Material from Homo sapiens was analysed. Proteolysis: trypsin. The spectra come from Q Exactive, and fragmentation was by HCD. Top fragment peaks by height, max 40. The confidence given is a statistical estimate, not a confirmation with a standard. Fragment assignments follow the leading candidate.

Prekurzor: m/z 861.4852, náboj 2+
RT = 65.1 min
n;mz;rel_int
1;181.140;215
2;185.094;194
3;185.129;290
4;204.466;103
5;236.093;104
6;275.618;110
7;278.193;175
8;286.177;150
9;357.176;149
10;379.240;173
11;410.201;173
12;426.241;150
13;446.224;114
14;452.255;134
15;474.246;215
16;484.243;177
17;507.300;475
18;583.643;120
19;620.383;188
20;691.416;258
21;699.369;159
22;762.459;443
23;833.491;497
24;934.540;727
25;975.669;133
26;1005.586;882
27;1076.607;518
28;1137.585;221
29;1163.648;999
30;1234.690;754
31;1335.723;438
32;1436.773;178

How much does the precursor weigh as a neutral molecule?
M = (m/z − 1.00728) × 2 = 1720.956 Da.

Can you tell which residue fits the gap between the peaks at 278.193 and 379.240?
Measured gap 101.047 versus residue mass 101.048: a match to threonine (T).

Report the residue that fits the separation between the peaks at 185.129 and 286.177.
Peak-to-peak difference 101.048; matches threonine (T), residue mass 101.048.

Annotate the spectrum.
- y1 +R[Label:13C(6)], 181.140
- y2 +P, 278.193
- y3 +T, 379.240
- y5 +GA, 507.300
- y6 +I, 620.383
- y7 +A, 691.416
- y8 +A, 762.459
- y9 +A, 833.491
- y10 +T, 934.540
- y11 +A, 1005.586
- y12 +A, 1076.607
- y13 +S, 1163.648
- y14 +A, 1234.690
- y15 +T, 1335.723
- y16 +T, 1436.773
- b2 +IA, 185.129
- b3 +T, 286.177
- b8-H2O, 699.369

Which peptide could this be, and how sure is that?
IATTTASAATAAAIGATPR[Label:13C(6)]
P(correct): 0.90

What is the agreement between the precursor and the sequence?
The mass error is +8.3 ppm, as the calculated m/z is 861.4780.